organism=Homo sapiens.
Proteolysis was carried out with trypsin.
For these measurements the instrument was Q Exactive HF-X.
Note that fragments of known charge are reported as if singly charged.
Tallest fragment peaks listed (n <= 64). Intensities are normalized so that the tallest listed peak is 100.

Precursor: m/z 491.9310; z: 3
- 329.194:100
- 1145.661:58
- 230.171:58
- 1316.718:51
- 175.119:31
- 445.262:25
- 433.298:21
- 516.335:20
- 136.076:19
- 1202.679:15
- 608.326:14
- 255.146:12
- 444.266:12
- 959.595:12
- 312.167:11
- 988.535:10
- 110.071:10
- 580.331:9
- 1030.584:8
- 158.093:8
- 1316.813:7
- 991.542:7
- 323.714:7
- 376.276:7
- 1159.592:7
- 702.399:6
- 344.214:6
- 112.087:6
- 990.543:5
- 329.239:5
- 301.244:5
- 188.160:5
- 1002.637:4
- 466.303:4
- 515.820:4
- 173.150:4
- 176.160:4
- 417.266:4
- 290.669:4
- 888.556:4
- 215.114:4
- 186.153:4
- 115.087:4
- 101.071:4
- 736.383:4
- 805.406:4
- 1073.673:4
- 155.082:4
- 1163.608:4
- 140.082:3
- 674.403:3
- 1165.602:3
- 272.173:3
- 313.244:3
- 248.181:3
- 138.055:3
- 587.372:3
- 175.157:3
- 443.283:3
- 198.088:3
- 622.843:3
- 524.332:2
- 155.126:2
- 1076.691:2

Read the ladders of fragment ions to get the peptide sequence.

The precursor's neutral mass is 1472.771 Da, given m/z 491.9310 and charge 3+.

y ladder, read from the C-terminal end, beginning with water plus a proton (19.018):
y1 376.276: +357.258 = K(+229.16)
y2 433.298: +57.022 = G
y3 580.331: +147.033 = M(+15.99)
Delta (MH+ - last y): 893.45 = an unread stretch

b ladder, starting at 1.007 for a proton, read from the N-terminus:
b1 344.214: +343.207 = N with the terminal +229.16
b2 445.262: +101.048 = T
b3 608.326: +163.064 = Y
b4 736.383: +128.057 = Q

b 736.383 plus y 580.331 differs from the neutral mass plus two protons by 158.07 = maybe A + S, or G + T; order not shown

The steps fix [+229.1629]-NTYQ<gap 158.07>M[+15.9949]GK[+229.1629], where a mass stands for residues that they leave open.

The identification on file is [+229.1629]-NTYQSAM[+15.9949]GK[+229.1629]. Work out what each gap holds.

SA accounts for the 158.07 gap (calc. 158.069).
Peptide mass: 1472.770 Da (calculated).

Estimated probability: 0.99
Peak identities:
101.071: immonium Q
136.076: immonium Y
230.171: cleaved tag
290.669: y3 2+
344.214: b1
376.276: y1
417.266: a2
433.298: y2
445.262: b2
516.335: y3-CH4SO
580.331: y3
587.372: y4-CH4SO
608.326: b3
674.403: y5-CH4SO
736.383: b4
805.406: b5-H2O